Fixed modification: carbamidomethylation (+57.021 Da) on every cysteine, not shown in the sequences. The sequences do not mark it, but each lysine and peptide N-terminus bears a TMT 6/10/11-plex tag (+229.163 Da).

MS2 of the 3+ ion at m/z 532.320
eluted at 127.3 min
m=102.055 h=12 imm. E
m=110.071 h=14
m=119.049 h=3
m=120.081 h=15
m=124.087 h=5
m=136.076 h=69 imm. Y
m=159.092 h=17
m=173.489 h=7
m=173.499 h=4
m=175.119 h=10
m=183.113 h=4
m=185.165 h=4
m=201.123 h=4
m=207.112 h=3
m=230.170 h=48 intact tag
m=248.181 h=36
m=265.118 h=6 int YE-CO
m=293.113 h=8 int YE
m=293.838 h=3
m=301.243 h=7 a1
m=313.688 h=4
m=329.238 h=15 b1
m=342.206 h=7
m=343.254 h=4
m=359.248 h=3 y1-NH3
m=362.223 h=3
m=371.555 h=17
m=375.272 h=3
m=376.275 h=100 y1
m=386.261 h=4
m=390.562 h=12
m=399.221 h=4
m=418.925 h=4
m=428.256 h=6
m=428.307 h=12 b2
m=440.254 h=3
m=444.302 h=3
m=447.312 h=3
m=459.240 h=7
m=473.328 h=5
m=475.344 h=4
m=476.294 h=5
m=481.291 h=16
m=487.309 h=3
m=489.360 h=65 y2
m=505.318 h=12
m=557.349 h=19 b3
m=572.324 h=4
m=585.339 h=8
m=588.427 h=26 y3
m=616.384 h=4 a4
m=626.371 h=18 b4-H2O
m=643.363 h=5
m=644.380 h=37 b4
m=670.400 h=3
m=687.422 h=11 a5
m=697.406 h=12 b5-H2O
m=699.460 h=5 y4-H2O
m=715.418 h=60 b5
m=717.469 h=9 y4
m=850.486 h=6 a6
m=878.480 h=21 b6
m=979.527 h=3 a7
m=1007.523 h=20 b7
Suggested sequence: VVESAYEVIK - 99%
Mods: only the fixed ones; Chemical formula: C68[13C]8H125N13[15N]2O21; Calculated mass: 1593.9384 Da; Share of listed intensity explained: 68%; Bonds covered: 9 of 9; Stretches of unproven order: none

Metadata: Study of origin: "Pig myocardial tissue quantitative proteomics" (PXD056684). The origin of the sample is Sus scrofa domesticus. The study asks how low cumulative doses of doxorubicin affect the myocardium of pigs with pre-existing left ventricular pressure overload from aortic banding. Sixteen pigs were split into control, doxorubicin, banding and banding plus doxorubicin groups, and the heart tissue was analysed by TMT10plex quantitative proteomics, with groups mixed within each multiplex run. The sample: strain: Large White; material: myocardial tissue. Enzyme: trypsin. Fragment spectra were generated by HCD and measured on Orbitrap Fusion.